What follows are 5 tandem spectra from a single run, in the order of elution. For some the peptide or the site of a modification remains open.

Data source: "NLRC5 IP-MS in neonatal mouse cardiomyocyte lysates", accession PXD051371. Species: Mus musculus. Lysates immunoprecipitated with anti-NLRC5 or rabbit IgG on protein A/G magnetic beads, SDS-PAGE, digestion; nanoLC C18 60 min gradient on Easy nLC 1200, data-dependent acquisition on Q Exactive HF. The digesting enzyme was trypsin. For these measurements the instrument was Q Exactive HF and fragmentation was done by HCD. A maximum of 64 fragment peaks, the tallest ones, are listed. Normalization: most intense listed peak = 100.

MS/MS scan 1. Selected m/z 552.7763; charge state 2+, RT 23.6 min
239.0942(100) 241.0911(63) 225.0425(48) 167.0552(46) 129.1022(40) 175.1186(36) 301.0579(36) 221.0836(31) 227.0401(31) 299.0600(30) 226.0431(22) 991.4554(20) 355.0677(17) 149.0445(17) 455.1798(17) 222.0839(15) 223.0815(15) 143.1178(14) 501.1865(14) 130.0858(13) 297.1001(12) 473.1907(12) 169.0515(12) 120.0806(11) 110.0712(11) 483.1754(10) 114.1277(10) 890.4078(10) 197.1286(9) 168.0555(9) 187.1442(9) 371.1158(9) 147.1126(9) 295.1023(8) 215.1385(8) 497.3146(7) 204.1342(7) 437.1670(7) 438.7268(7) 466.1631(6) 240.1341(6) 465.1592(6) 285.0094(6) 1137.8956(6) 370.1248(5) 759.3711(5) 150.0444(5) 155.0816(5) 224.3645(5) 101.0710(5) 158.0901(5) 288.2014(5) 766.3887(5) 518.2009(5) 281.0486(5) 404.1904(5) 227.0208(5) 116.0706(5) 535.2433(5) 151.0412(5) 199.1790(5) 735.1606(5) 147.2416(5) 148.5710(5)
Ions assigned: 175.1186 (y1 +R), 404.1904 (y3 +ND), 759.3711 (y6 +QNL), 890.4078 (y7 +M), 991.4554 (y8 +T), 215.1385 (b2 +IT), 158.0901 (y1-NH3), 197.1286 (b2-H2O), 187.1442 (a2), 101.0710 (imm Q)
Sequence: ITMQNLNDR
Confidence in the match: 45%
Also possible: LTMQNLNDR 30%; anything else 25%
Leucine and isoleucine cannot be told apart here.

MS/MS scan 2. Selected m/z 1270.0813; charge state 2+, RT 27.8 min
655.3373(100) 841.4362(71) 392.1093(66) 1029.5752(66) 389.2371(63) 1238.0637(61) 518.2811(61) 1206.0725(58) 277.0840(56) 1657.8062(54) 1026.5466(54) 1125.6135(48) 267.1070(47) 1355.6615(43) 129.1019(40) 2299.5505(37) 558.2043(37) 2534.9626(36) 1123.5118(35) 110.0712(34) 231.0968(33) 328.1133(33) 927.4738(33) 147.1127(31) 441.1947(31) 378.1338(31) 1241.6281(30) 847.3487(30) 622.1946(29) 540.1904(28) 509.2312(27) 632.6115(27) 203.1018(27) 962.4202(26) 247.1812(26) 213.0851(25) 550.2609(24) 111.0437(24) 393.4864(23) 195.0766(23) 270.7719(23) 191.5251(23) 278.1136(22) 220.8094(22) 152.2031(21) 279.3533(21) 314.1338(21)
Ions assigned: 147.1127 (y1 +K), 389.2371 (y3 +LE), 518.2811 (y4 +E), 655.3373 (y5 +H), 841.4362 (y7 +SV), 1026.5466 (y9 +GK), 1125.6135 (y10 +V), 1355.6615 (y12 +DD), 1657.8062 (y15 +SSK), 231.0968 (b2 +TE), 378.1338 (b3 +M[+15.9949]), 622.1946 (b5 +ED), 129.1019 (y1-H2O), 213.0851 (b2-H2O), 314.1338 (b3-CH4SO), 558.2043 (b5-CH4SO), 1123.5118 (b20-H2O^2), 203.1018 (a2), 267.1070 (int(HE)), 277.0840 (int(EM[+15.9949])), 392.1093 (int(M[+15.9949]ED)), 509.2312 (int(HELE)), 110.0712 (imm H)
Sequence: TEM[+15.9949]EDLM[+15.9949]SSKDDVGKSVHELEK
Confidence in the match: 99%
Calculated monoisotopic mass: 2538.1466 Da; Species: Mus musculus

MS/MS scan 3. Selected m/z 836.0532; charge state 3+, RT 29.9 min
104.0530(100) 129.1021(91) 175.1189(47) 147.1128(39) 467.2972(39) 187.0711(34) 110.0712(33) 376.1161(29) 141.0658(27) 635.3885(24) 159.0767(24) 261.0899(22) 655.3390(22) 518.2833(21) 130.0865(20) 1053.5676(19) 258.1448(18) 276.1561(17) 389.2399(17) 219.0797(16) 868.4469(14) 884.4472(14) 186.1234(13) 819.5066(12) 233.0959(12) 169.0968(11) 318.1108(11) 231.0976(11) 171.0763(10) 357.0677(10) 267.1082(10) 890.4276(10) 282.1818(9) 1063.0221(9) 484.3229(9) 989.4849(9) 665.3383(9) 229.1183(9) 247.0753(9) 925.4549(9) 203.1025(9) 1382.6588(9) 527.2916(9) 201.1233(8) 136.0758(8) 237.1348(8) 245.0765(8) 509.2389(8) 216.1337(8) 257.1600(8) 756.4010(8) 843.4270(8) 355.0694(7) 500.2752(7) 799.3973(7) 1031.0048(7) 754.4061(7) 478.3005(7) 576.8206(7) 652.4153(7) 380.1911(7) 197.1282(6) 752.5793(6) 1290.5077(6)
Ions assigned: 147.1128 (y1 +K), 276.1561 (y2 +E), 389.2399 (y3 +L), 518.2833 (y4 +E), 655.3390 (y5 +H), 754.4061 (y6 +V), 868.4469 (y7 +N), 1053.5676 (y9 +GK), 527.2916 (y9^2), 576.8206 (y10^2 +V), 187.0711 (b2 +AD), 318.1108 (b3 +M), 129.1021 (y1-H2O), 130.0865 (y1-NH3), 258.1448 (y2-H2O), 500.2752 (y4-H2O), 1290.5077 (b12-CH4SO), 159.0767 (a2), 186.1234 (int(GK)), 201.1233 (int(DL-CO)), 216.1337 (int(SK)), 219.0797 (int(DM-CO)), 229.1183 (int(DL)), 233.0959 (int(ME-CO)), 237.1348 (int(VH)), 245.0765 (int(ED)), 247.0753 (int(DM)), 261.0899 (int(ME)), 267.1082 (int(HE)), 376.1161 (int(DME)), 380.1911 (int(HEL)), 104.0530 (imm M), 110.0712 (imm H)
Sequence: ADMEDLM[+15.9949]SSKDDVGKNVHELEK
Confidence in the match: 95%
Calculated monoisotopic mass: 2505.1363 Da; Species: Mus musculus

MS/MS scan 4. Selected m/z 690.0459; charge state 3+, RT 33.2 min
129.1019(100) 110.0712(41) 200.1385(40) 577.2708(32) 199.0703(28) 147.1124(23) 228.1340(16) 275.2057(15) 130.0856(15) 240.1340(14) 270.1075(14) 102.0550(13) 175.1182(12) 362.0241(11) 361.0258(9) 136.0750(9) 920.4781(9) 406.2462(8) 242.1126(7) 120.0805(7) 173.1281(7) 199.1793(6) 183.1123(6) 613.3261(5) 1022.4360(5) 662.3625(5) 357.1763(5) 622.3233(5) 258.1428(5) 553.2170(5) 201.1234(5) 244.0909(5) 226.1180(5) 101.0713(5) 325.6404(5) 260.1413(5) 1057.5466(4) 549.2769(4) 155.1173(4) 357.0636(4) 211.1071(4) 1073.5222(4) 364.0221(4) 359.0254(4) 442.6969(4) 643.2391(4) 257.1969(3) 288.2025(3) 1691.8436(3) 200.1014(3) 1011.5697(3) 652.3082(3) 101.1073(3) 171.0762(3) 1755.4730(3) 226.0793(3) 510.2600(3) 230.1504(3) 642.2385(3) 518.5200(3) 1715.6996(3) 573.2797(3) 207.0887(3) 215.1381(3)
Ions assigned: 147.1124 (y1 +K), 275.2057 (y2 +K), 406.2462 (y3 +M), 622.3233 (y5 +TD), 920.4781 (y8 +AQV), 1057.5466 (y9 +H), 228.1340 (b2 +NL), 357.1763 (b3 +E), 613.3261 (b5 +KQ), 1011.5697 (b9), 129.1019 (y1-H2O), 130.0856 (y1-NH3), 257.1969 (y2-H2O), 211.1071 (b2-NH3), 200.1385 (a2), 101.0713 (imm Q), 101.1073 (imm K), 102.0550 (imm E), 110.0712 (imm H)
Sequence: NLEKQIATLHAQVTDMKK
Confidence in the match: 99%
Calculated monoisotopic mass: 2067.1147 Da; Species: Mus musculus

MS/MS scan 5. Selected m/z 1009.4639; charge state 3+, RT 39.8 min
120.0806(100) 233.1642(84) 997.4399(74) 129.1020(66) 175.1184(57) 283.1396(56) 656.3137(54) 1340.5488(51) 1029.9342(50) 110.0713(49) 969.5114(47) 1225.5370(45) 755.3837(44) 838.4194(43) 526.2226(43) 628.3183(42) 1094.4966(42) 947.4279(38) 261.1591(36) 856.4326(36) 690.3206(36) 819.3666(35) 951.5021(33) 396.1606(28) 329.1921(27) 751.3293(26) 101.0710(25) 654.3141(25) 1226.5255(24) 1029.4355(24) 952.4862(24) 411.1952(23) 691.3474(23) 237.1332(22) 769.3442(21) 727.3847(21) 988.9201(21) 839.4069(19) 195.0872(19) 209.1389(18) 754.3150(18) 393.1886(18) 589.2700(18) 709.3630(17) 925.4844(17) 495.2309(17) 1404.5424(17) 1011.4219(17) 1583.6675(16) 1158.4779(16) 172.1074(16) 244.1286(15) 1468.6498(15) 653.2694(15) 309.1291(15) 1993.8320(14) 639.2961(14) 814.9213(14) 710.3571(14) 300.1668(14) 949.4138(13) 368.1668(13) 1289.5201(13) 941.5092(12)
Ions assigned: 175.1184 (y1 +R), 393.1886 (y3 +AM[+15.9949]), 653.2694 (y5 +ME), 754.3150 (y6 +T), 1011.4219 (y8 +QE), 1158.4779 (y9 +F), 1289.5201 (y10 +M), 1404.5424 (y11 +D), 1029.4355 (y17^2), 261.1591 (b2 +FL), 656.3137 (b6), 755.3837 (b7 +V), 856.4326 (b8 +T), 969.5114 (b9 +I), 329.1921 (y3-CH4SO), 589.2700 (y5-CH4SO), 690.3206 (y6-CH4SO), 819.3666 (y7-CH4SO), 947.4279 (y8-CH4SO), 1094.4966 (y9-CH4SO), 1225.5370 (y10-CH4SO), 1340.5488 (y11-CH4SO), 1468.6498 (y12-CH4SO), 1583.6675 (y13-CH4SO), 997.4399 (y17-CH4SO^2), 639.2961 (b6-NH3), 838.4194 (b8-H2O), 839.4069 (b8-NH3), 951.5021 (b9-H2O), 952.4862 (b9-NH3), 233.1642 (a2), 628.3183 (a6), 727.3847 (a7), 195.0872 (int(GH)), 209.1389 (int(HV-CO)), 237.1332 (int(HV)), 244.1286 (int(DK)), 283.1396 (int(PGQ)), 309.1291 (int(NGH)), 396.1606 (int(SNGH)), 411.1952 (int(PGQQ)), 526.2226 (int(PGQQD)), 654.3141 (int(PGQQDK)), 101.0710 (imm Q), 110.0713 (imm H), 120.0806 (imm F), 1029.9342 (y17^2 M+1)
Sequence: FLSNGHVTIPGQQDKDMFQETMEAM[+15.9949]R
Confidence in the match: 90%
Also possible: FLSNGHVTIPGQQDKDMFQETM[+15.9949]EAMR 5%
The doubt is over which residue is modified.
Calculated monoisotopic mass: 3025.3732 Da; Species: Mus musculus